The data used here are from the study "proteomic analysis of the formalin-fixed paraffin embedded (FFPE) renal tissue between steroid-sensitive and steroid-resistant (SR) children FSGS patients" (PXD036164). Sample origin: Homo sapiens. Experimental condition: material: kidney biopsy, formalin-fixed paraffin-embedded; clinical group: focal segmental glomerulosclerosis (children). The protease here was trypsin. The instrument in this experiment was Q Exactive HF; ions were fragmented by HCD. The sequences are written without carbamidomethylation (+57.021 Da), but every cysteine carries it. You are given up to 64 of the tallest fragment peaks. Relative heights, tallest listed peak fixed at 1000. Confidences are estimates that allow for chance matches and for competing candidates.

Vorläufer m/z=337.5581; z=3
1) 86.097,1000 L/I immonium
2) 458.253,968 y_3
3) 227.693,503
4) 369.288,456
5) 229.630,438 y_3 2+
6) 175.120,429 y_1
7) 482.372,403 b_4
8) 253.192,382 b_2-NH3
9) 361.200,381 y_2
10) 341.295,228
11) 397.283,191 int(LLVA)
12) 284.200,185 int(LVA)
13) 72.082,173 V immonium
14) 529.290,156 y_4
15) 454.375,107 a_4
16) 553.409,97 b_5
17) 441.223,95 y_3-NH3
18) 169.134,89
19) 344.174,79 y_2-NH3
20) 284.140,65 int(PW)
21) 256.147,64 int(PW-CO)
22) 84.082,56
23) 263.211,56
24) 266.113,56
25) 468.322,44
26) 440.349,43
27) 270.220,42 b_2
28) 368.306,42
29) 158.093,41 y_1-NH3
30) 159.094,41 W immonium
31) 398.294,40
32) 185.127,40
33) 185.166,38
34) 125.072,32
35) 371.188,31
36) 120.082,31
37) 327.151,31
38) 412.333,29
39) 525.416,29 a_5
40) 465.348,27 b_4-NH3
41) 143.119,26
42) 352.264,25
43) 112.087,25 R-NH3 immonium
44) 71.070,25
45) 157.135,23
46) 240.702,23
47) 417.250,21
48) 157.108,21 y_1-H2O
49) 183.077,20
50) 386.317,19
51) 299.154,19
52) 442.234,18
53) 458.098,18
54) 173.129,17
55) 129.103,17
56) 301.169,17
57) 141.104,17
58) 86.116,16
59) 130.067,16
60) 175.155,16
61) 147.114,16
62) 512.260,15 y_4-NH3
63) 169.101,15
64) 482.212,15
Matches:
- K[Dimethyl]LLVAPWR, probability 0.55
- K[Dimethyl]LLVAWPR, probability 0.20